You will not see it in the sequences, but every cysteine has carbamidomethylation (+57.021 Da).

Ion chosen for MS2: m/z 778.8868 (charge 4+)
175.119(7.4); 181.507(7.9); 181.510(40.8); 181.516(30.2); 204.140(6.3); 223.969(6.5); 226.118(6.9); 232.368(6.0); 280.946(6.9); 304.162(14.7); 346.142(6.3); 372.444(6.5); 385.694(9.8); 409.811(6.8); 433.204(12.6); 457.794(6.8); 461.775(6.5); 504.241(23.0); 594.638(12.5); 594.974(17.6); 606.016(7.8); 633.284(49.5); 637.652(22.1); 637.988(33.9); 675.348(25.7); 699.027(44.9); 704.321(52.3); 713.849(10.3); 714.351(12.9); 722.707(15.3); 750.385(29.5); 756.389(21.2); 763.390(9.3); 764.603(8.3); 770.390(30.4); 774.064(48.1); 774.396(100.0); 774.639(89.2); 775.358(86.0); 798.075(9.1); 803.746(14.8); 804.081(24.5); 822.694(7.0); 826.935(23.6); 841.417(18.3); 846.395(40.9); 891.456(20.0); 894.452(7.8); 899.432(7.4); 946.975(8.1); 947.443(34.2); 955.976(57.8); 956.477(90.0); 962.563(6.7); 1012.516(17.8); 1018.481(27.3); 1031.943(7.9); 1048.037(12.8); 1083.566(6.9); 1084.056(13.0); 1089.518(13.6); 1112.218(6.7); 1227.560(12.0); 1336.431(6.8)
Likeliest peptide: ARAEAEAAAEEQKALLEELAATAAAEAEER (99%)
Modified residues: none; Formula: C129H214N38O51; Precursor error: -4.5 ppm; Backbone bonds with an ion: 18 of 29; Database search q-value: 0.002; Protein match: Flagellar radial spoke protein 3 (RSP3, P12759); Protein positions: 402-431; Residues whose order the peaks leave open: A1-A8, E10-Q12, K13-A14
Peak assignments: 956.48 -> b18^2+ 13C; 774.64 -> precursor-NH3^4+; 775.36 -> y7; 955.98 -> b18^2+; 704.32 -> y6; 633.28 -> y5; 699.03 -> b20^3+; 846.40 -> y8; 947.44 -> y9; 637.99 -> b18^3+ 13C; 1018.48 -> y10; 675.35 -> b19^3+; 804.08 -> b24^3+ 13C; 826.94 -> b16^2+; 504.24 -> y4; 637.65 -> b18^3+; 756.39 -> b22^3+; 891.46 -> b17^2+; 841.42 -> b9; 1012.52 -> b19^2+; 594.97 -> b17^3+ 13C; 722.71 -> b21^3+; 803.75 -> b24^3+; 304.16 -> y2; 1089.52 -> y11; 714.35 -> b14^2+ 13C; 1048.04 -> b20^2+; 433.20 -> y3; 594.64 -> b17^3+; 1227.56 -> b12; 713.85 -> b14^2+; 385.69 -> b8^2+; 946.98 -> b18-H2O^2+; 175.12 -> y1

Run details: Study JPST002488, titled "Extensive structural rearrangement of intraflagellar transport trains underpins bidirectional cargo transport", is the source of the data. Derived from Chlamydomonas reinhardtii. Sample conditions: strain: CC-4422 (dhc1b-3, mt+); genotype: dhc1b-3 temperature-sensitive dynein-2 heavy chain mutant; material: cilia; treatment: 34 °C for 10 hours, in situ DSSO cross-linking; medium: Tris-acetate-phosphate (TAP); extract: DSSO cross-linked peptides, size exclusion chromatography fraction; fraction: SEC A2. Peptides were produced with trypsin as the protease. Acquisition instrument: Orbitrap Eclipse.